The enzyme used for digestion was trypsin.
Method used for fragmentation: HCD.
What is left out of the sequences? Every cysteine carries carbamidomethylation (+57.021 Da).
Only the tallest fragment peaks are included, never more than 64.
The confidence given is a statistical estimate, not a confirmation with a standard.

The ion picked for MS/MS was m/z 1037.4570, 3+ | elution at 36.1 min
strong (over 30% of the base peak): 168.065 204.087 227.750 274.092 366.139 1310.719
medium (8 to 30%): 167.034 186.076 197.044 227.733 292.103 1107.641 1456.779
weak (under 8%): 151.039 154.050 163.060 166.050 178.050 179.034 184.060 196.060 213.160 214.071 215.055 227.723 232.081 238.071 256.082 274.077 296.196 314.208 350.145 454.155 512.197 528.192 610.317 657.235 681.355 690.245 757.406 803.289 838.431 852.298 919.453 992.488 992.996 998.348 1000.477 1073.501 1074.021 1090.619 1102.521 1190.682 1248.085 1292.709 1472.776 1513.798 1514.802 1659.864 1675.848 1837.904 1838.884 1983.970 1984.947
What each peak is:
- 168.065: HexNAc-2H2O
- 186.076: HexNAc-H2O
- 204.087: HexNAc
- 213.160: b2
- 274.092: NeuAc-H2O
- 292.103: NeuAc
- 296.196: b3-H2O
- 314.208: b3
- 366.139: HexHexNAc
- 512.197: HexHexNAcFuc
- 528.192: Hex2HexNAc
- 610.317: y5
- 657.235: HexHexNAcNeuAc
- 681.355: y6
- 757.406: Y2^2
- 838.431: Y3^2
- 919.453: Y4^2
- 1000.477: Y5^2
- 1107.641: Y0
- 1310.719: Y1
- 1456.779: Y1+Fuc
- 1513.798: Y2
- 1514.802: Y2+i
- 1659.864: Y2+Fuc
- 1675.848: Y3
- 1837.904: Y4
Top hit: VLTLANFTTK, glycosylated (about 2003 Da of glycan, composition uncertain) (90%)
Neutral mass: 3109.349 Da